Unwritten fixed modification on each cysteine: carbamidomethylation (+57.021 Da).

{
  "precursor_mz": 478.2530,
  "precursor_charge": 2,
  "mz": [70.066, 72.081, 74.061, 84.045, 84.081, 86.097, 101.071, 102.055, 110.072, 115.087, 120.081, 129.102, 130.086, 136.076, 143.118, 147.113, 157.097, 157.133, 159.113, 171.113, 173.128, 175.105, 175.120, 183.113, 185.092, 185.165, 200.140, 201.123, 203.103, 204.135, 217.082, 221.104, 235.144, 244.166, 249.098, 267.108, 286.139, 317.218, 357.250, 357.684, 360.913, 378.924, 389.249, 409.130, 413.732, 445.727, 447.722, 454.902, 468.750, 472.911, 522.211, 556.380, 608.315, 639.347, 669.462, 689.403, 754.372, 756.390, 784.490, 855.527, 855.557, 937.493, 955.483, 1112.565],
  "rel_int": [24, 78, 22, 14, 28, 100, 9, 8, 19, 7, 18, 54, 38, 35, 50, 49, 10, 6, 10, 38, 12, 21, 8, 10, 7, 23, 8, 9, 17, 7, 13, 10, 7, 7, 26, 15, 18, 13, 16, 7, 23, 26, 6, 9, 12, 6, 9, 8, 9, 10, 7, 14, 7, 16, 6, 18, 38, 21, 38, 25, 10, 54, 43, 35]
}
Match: EHCLVGIK (0.95)
Elemental formula: C41H70N12O12S; Calculated monoisotopic mass: 954.4957 Da; Error: -4.4 ppm; Bond coverage: 4 of 7; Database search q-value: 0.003
What each peak is: 72.081 imm(V), 84.045 imm(E-H2O), 84.081 imm(K-NH3), 86.097 imm(L/I), 102.055 a1, 110.072 imm(H), 129.102 y1-H2O, 130.086 y1-NH3, 147.113 y1, 249.098 b2-H2O, 267.108 b2, 317.218 y3, 409.130 b3-H2O, 413.732 y7++, 522.211 b4-H2O, 689.403 y6

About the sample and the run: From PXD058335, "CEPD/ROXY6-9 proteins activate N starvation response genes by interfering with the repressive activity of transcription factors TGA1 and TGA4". Species: Arabidopsis thaliana. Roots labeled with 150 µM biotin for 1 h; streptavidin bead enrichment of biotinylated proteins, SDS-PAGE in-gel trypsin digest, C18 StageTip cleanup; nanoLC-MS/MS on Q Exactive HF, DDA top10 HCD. Experimental condition: strain: Col-0; material: root; treatment: biotin 150 µM, 1 h; extract: streptavidin pull-down of biotinylated proteins. Digestion: trypsin. MS instrument: Q Exactive HF. Where isotope peaks gave a fragment's charge, it was converted to its singly charged m/z.